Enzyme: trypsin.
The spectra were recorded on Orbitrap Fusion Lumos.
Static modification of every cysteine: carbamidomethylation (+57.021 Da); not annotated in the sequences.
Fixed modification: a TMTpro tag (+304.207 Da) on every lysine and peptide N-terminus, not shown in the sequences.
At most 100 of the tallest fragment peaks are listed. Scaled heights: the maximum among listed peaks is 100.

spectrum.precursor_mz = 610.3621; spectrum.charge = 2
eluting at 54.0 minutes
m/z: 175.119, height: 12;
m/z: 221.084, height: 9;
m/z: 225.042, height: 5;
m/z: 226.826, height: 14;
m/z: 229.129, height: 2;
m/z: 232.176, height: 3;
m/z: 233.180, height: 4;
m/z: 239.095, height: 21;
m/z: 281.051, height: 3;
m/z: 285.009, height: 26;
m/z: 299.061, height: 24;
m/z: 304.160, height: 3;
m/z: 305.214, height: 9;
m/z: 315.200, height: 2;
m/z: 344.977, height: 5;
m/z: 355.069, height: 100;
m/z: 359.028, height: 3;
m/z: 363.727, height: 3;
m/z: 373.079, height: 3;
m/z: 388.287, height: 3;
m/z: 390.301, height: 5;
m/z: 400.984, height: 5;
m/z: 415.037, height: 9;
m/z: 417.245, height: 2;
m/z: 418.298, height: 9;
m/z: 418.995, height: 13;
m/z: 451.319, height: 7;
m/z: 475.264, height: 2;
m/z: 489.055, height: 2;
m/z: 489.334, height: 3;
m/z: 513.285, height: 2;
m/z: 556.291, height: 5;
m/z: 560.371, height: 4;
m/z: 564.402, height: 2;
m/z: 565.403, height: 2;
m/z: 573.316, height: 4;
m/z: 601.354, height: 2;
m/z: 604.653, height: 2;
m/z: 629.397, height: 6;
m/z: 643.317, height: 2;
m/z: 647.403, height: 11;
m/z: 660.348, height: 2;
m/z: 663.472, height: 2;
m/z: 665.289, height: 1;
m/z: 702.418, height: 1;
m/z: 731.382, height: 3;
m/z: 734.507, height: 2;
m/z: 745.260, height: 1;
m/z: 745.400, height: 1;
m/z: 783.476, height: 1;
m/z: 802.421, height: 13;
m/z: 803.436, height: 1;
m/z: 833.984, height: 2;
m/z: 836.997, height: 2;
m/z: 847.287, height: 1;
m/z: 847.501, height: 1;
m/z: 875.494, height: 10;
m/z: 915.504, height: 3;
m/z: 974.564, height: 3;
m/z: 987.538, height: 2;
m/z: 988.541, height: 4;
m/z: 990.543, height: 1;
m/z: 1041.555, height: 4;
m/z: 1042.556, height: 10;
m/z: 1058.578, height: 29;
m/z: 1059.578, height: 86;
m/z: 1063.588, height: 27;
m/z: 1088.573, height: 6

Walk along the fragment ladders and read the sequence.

The uncharged mass of the precursor at m/z 610.3621 (2+) is 1218.710 Da.

y series (read from the C-terminus; start 19.018, water plus a proton):
y1 175.119: +156.101 = R
y(n) 573.316: +398.197 = unidentified residues
y(n) 660.348: +87.032 = S
y(n) 731.382: +71.034 = A
y(n) 802.421: +71.039 = A
Delta mass, final y ion to intact peptide (MH+): 417.30 = L/I with the terminal +304.21

b series read N-terminus first; origin at a proton (1.007):
b1 418.298: +417.291 = L/I with the terminal +304.21
b2 489.334: +71.036 = A
b3 560.371: +71.037 = A
b4 647.403: +87.032 = S
b6 875.494: +228.091 = a mass that would fit M + P, or N + N
b7 974.564: +99.070 = V
From the end of the b ladder to the whole peptide (MH+, less water): 227.14 = a mass that would fit A + R, or L/I + N, or Q + V

The complement of y 175.119 lies 71.04 from b 974.564: A

Sequence with mass gaps: LAAS<228.091>VAR. Leu and Ile weigh the same, so both are written L.

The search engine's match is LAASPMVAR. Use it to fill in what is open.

PM accounts for the 228.091 gap (calc. 228.093).
The peptide's calculated mass is 1218.708 Da.

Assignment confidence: 99%
Explained peaks:
| m/z | ion |
|---|---|
| 175.119 | y1 |
| 229.129 | y2-NH3 |
| 305.214 | tag ion |
| 390.301 | a1 |
| 418.298 | b1 |
| 489.334 | b2 |
| 556.291 | y5-NH3 |
| 560.371 | b3 |
| 573.316 | y5 |
| 601.354 | prec-H2O++ |
| 629.397 | b4-H2O |
| 643.317 | y6-NH3 |
| 647.403 | b4 |
| 660.348 | y6 |
| 731.382 | y7 |
| 802.421 | y8 |
| 847.501 | a6 |
| 875.494 | b6 |
| 974.564 | b7 |